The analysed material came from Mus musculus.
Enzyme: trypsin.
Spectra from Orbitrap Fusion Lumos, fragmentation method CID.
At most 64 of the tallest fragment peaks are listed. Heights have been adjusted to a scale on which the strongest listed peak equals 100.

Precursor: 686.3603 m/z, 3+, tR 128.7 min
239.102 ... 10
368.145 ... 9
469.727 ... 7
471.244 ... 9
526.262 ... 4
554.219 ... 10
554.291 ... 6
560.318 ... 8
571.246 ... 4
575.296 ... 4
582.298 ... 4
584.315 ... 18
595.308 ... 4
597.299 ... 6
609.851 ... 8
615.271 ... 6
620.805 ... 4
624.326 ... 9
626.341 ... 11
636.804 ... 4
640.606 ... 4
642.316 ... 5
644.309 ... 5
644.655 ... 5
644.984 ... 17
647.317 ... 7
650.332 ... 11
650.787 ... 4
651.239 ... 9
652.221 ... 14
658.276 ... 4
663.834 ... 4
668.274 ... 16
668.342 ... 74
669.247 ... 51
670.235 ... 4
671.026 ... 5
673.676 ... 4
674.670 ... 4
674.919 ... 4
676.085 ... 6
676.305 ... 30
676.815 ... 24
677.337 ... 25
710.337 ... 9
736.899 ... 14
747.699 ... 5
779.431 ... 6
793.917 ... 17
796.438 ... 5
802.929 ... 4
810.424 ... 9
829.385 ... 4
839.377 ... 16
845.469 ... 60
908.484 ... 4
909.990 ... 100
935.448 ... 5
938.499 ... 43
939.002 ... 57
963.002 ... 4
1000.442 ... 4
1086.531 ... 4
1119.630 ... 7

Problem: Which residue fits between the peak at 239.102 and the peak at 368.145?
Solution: The difference is 129.043, which corresponds to glutamate (E), residue mass 129.043.

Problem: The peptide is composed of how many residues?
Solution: It has 18 residues.

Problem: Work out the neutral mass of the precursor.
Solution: That works out to 2056.059 Da: (m/z − 1.00728) × 3.

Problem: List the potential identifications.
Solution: {"IEEVPELPLVVEDKVEGY": 0.99}

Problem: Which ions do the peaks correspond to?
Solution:
| m/z | ion |
|---|---|
| 909.990 | b16++ |
| 845.469 | b15++ |
| 939.002 | b17++ iso1 |
| 938.499 | b17++ |
| 793.917 | y14++ |
| 839.377 | y7 |
| 239.102 | y2 |
| 368.145 | y3 |
| 810.424 | b7 |
| 710.337 | y6 |
| 624.326 | y11++ |
| 471.244 | b4 |
| 1119.630 | b10 |
| 469.727 | y8++ |
| 595.308 | y5 |